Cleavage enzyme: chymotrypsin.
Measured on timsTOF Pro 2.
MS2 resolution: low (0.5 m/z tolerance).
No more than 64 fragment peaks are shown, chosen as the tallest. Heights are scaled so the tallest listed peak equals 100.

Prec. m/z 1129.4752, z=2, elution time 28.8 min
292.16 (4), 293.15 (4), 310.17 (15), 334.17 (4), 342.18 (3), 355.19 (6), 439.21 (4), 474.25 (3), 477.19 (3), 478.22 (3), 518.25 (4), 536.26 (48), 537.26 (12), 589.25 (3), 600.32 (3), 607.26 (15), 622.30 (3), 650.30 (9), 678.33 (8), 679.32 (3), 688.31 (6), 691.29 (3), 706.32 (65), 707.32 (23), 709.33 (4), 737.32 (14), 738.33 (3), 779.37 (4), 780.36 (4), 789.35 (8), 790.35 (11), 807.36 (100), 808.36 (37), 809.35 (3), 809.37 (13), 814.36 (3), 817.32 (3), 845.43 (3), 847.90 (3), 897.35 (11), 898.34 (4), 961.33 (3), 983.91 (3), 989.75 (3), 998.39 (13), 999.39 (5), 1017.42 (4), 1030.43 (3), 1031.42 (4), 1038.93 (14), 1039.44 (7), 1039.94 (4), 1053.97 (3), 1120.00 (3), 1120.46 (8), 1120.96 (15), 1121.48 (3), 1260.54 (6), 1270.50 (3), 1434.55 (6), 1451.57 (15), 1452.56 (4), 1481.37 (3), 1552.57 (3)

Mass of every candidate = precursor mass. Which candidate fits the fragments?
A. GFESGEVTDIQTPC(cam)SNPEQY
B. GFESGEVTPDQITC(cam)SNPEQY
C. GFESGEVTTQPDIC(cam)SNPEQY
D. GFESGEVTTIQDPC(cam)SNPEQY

B fits best. The b and y ion matches total 13 for A, 15 for B, 13 for C and 13 for D.

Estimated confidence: confident, 99%
Peak annotations: y2-H2O 292.16, y2 310.17, b3 334.17, y3 439.21, b5 478.22, y4-H2O 518.25, y4 536.26, y4 13C 537.26, b6-H2O 589.25, b6 607.26, y5 650.30, a7 678.33, b7-H2O 688.31, b7 706.32, b7 13C 707.32, y6 737.32, y6 13C 738.33, a8 779.37, b8-H2O 789.35, b8-NH3 790.35, b8 807.36, b8 13C 808.36, y7 897.35, y7 13C 898.34, y8 998.39, y8 13C 999.39, precursor-H2O++ 1120.46, b12 1260.54, y12-NH3 1434.55, y12 1451.57, y12 13C 1452.56